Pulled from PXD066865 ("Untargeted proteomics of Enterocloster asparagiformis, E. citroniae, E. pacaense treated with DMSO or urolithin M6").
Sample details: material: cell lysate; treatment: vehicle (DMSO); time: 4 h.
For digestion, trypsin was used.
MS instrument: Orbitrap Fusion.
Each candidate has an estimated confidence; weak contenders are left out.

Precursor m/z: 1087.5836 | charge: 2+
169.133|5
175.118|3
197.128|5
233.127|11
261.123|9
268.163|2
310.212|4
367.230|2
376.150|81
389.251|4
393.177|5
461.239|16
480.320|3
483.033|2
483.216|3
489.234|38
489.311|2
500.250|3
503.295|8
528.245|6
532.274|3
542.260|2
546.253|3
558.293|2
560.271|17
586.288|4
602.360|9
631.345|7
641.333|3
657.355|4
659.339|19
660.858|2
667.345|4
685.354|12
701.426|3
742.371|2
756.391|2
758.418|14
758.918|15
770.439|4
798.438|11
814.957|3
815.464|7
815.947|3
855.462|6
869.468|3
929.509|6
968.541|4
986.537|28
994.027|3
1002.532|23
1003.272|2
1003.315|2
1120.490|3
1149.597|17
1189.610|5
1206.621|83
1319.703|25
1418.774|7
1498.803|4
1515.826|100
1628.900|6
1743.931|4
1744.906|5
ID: AVPYDLPVIGYGNNVVNTLR
Confidence: firm, 99%
Elemental formula: C99H156N26O29 | Error: -0.2 ppm | Intensity explained: 87% | Bond coverage: 17 of 19 | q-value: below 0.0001 | Precursor neutral mass: 2173.153 Da
Fragment ions: 1515.83 = y14+, 1206.62 = y11+, 376.15 = int(PYD), 489.23 = int(PYDL), 986.54 = y9+, 1319.70 = y12+, 1002.53 = y18++, 659.34 = b6+, 1149.60 = y10+, 758.92 = y14++ M+1, 758.42 = y14++, 685.35 = int(PYDLPV), 233.13 = int(PY-CO), 798.44 = y7-NH3+, 261.12 = int(PY), 602.36 = y5+, 503.30 = y4+, 631.35 = a6+, 815.46 = y7+, 1418.77 = y13+, 1628.90 = y15+, 528.25 = b5-H2O+, 855.46 = b8+, 929.51 = y8+, 169.13 = int(VP-CO), 1189.61 = y11-NH3+, 197.13 = int(VP), 586.29 = int(PYDLP), 968.54 = b9+, 1498.80 = y14-NH3+, 389.25 = y3+, 1743.93 = y16+, 310.21 = int(LPV), 641.33 = b6-H2O+, 175.12 = y1+, 814.96 = y15++, 994.03 = y18-NH3++, 701.43 = y6+, 546.25 = b5+, 268.16 = b3+, 756.39 = b7+, 367.23 = int(PVIG)